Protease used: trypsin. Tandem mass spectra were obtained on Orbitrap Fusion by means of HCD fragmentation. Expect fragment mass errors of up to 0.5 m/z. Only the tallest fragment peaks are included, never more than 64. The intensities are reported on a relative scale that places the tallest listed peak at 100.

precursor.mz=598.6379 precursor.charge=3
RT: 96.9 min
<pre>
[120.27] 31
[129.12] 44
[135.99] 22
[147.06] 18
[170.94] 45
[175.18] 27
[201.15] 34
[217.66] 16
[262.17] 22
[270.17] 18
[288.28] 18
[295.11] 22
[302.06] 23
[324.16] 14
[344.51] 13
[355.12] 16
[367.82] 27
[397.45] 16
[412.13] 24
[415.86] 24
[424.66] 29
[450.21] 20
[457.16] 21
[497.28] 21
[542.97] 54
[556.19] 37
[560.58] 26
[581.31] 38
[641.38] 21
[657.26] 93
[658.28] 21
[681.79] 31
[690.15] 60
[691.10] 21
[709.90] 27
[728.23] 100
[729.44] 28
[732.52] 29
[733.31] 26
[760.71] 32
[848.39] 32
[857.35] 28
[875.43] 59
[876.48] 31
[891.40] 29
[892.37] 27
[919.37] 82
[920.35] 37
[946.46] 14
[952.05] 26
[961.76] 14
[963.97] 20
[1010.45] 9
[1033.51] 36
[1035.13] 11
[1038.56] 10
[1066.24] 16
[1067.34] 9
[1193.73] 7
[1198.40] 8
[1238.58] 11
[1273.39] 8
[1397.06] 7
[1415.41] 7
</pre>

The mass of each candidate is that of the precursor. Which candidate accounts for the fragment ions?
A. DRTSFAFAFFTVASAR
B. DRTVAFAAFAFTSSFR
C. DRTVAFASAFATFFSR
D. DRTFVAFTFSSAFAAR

C
The matched b and y ions number 2 for A, 4 for B, 15 for C and 4 for D.

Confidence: 99%
Fragment annotation: y1 at 175.18; y2 at 262.17; y4 at 556.19; y5 at 657.26; y6 at 728.23; y7 at 875.43; y8 at 946.46; y9 at 1033.51; b5 at 542.97; b6 at 690.15; b8 at 848.39; b8++ at 424.66; b9 at 919.37; b12 at 1238.58; y7-H2O at 857.35; b3-H2O at 355.12; b8-H2O++ at 415.86; F immonium at 120.27; y5 M+1 at 658.28; b6 M+1 at 691.10; y7 M+1 at 876.48; b9 M+1 at 920.35